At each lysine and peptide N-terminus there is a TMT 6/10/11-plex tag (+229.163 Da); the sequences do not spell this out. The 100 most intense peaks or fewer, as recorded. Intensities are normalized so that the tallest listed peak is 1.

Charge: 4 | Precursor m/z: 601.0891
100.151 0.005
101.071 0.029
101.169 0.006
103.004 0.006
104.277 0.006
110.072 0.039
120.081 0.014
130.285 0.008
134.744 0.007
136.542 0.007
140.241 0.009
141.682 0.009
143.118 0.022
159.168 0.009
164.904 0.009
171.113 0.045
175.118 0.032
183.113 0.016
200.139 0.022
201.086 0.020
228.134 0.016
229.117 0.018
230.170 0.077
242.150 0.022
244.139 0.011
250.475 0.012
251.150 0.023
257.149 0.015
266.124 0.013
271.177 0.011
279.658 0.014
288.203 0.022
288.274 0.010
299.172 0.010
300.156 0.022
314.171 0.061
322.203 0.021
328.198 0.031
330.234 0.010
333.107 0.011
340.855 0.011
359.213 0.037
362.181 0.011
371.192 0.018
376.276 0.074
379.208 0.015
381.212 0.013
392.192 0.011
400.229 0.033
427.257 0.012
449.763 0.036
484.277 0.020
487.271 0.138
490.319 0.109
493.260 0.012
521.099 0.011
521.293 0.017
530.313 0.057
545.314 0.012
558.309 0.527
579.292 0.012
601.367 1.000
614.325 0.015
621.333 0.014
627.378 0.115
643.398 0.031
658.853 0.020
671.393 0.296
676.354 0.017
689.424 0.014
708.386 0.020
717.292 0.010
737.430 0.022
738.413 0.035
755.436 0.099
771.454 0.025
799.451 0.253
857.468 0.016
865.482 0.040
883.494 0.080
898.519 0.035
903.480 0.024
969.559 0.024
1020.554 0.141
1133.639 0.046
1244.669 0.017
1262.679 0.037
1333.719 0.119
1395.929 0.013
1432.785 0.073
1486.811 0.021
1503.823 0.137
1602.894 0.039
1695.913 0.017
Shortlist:
1) EQAIQVAVAELHQQHNK - secure, 99%
Mods: only the fixed ones; Elemental formula: C99[13C]8H175N29[15N]2O31; Mass error: -0.3 ppm; Matched intensity: 64%; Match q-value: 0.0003; Residues whose order the peaks leave open: none
Fragment assignments: y1 376.276, y2 490.319, y3 627.378, y4 755.436, y5 883.494, y6 1020.554, y6 3+ 340.855, y7 1133.639, y8 1262.679, y9 1333.719, y10 1432.785, y11 1503.823, y12 1602.894, b1 359.213, b2 487.271, b3 558.309, b4 671.393, b5 799.451, b6 898.519, b7 969.559, y4-H2O 737.430, y4-NH3 738.413, y8-H2O 1244.669, y9-NH3 2+ 658.853, y10-NH3 2+ 708.386, y13-NH3 2+ 857.468, a3 530.313, a4 643.398, a5 771.454, internal-VA-CO 143.118, internal-VA 171.113, internal-QV-CO 200.139, internal-AE 201.086, internal-QV 228.134, internal-IQ 242.150, internal-LH 251.150, internal-HQ 266.124, internal-QVA 299.172, internal-VAE 300.156, internal-AEL 314.171, internal-AVAE 371.192, internal-LHQ 379.208, imm. Q 101.071, imm. H 110.072, whole tag 230.170

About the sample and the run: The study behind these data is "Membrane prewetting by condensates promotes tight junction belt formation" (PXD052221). The specimen is from Canis lupus familiaris. Time-resolved APEX2 proximity proteomics of ZO-1 in MDCK-II cells after a calcium switch, to follow how tight junction composition changes during belt assembly. Samples are compared with the calcium-depleted state (time zero) using TMT10plex labelling. The sample: strain: MDCK-II. Proteins were cut into peptides with trypsin. Acquired on Orbitrap Fusion Lumos.